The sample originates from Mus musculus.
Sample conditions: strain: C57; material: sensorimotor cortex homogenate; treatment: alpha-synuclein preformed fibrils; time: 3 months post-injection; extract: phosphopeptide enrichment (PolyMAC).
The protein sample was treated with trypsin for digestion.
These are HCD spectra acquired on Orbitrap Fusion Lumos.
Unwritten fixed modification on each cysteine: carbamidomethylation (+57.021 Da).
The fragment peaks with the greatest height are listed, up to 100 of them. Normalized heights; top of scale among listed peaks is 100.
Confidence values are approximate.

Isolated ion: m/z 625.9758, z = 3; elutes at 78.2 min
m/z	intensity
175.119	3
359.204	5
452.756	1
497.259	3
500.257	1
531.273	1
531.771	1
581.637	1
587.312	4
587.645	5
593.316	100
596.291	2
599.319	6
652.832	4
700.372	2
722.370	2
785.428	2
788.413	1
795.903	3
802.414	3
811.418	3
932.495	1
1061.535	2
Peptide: GLFRLES(+79.97)FESLRGER 99%
PTMs: phosphorylation on S7 | Formula: C79H127N24O27P | Calculated mass: 1874.9040 Da | Explained intensity: 82% | Cleavages seen: 3 of 14 | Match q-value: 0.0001 | From protein: Rho guanine nucleotide exchange factor 2 (Arhgef2, Q60875) | Position in protein: 640-654 | Taxon: Mus musculus
Explained peaks:
| m/z | ion |
|---|---|
| 175.119 | y1 +R |
| 359.204 | y6++ |
| 497.259 | y8++ +FE |
| 500.257 | y4-NH3 |
| 700.372 | y6-NH3 |
| 531.771 | y9-H3PO4++ |
| 596.291 | y10-H3PO4++ |
| 652.832 | y11-H3PO4++ |
| 785.428 | b7-H3PO4 |
| 932.495 | b8-H3PO4 |
| 1061.535 | b9-H3PO4 |
| 531.273 | b9-H3PO4++ |
| 802.414 | b14-H3PO4++ |
| 593.316 | precursor-H3PO4+++ |